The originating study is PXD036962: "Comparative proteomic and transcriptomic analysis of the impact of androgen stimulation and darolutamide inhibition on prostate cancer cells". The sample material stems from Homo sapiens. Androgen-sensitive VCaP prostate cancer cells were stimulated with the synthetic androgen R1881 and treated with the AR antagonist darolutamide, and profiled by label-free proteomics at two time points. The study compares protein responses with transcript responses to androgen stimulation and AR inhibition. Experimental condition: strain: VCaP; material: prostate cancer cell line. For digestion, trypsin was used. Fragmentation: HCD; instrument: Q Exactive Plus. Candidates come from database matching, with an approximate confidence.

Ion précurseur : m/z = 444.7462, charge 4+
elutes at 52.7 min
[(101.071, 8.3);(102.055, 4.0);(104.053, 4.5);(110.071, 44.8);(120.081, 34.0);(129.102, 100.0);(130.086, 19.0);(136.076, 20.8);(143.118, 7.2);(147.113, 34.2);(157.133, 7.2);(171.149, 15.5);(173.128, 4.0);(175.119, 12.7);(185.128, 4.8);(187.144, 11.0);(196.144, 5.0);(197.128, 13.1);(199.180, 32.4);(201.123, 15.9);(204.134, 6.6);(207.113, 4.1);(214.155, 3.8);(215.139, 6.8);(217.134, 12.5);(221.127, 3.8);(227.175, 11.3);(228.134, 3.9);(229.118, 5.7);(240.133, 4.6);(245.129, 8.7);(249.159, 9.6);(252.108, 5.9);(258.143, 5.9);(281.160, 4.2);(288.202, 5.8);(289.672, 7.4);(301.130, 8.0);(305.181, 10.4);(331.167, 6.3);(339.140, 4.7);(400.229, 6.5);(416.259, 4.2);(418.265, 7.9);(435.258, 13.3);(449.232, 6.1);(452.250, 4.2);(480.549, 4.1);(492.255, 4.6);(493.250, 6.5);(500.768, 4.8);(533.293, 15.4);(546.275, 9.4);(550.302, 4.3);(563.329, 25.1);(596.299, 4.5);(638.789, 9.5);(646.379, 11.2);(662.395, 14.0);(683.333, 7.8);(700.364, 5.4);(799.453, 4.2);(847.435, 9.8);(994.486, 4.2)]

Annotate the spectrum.
y_1: 175.119
y_2: 288.202
y_3: 416.259
y_4: 563.329
y_5: 662.395
y_6: 799.453
y_6(2+): 400.229
y_8(2+): 500.768
y_9(2+): 550.302
b_4: 493.250
y_8-17(2+): 492.255
a_2: 214.155
internal AVS-18: 240.133
internal AVS: 258.143
internal SNH: 339.140
Q immonium: 101.071
H immonium: 110.071
F immonium: 120.081

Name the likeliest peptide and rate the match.
LQHNLAVSNHVFQLR
Est. probability: 0.99
Other possibilities: none close

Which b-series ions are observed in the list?
b4.

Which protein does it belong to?
Zinc finger MIZ domain-containing protein 2 (ZMIZ2, Q8NF64), residues 438 to 452.

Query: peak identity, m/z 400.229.
The peak at m/z 400.229 belongs to y_6(2+), i.e. the last 6 residues (HVFQLR), charge 2+.